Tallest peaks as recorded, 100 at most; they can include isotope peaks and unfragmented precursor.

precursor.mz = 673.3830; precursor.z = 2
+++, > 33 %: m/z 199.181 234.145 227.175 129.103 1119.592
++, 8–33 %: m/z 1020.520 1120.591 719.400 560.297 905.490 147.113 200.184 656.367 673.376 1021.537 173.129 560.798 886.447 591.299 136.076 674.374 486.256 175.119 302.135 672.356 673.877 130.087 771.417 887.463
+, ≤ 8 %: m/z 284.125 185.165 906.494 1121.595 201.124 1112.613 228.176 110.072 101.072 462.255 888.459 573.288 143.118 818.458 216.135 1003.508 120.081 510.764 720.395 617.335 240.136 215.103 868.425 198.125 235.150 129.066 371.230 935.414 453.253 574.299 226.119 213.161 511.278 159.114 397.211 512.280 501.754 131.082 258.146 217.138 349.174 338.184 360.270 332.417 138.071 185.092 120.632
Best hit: LIVDSVKELDSK
Estimated probability: 99%
Competing matches: none found
Molecular formula: C59H104N14O21
Monoisotopic mass: 1344.7500 Da
Mass error: +1.0 ppm
Protein's organism: Homo sapiens
Measured neutral mass: 1344.751 Da
Order not shown by the fragments: none
Peaks accounted for:
- 147.11: y1
- 234.15: y2
- 349.17: y3
- 462.26: y4
- 591.30: y5
- 719.40: y6
- 818.46: y7
- 905.49: y8
- 453.25: y8^2
- 1020.52: y9
- 510.76: y9^2
- 1119.59: y10
- 560.30: y10^2
- 227.18: b2
- 1112.61: b10
- 129.10: y1-H2O
- 130.09: y1-NH3
- 216.14: y2-H2O
- 573.29: y5-H2O
- 501.75: y9-H2O^2
- 199.18: a2
- 185.17: IV-CO internal
- 213.16: IV internal
- 215.10: VD internal
- 240.14: KE-H2O internal
- 258.15: KE internal
- 284.13: VDS-H2O internal
- 302.14: VDS internal
- 371.23: KEL internal
- 486.26: KELD internal
- 200.18: a2 isotope
- 235.15: y2 isotope
- 560.80: y10^2 isotope
- 906.49: y8 isotope
- 1120.59: y10 isotope
- 1121.60: y10 2nd isotope

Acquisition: Origin (species): Homo sapiens. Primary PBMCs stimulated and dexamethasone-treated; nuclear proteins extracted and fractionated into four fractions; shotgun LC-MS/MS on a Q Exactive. Recorded for this sample: material: peripheral blood mononuclear cells; treatment: inflammatory stimulation plus dexamethasone; extract: nuclear proteins; method: Q Exactive LC-MS/MS. Enzymatic digestion was performed using trypsin. The fragmentation method was HCD.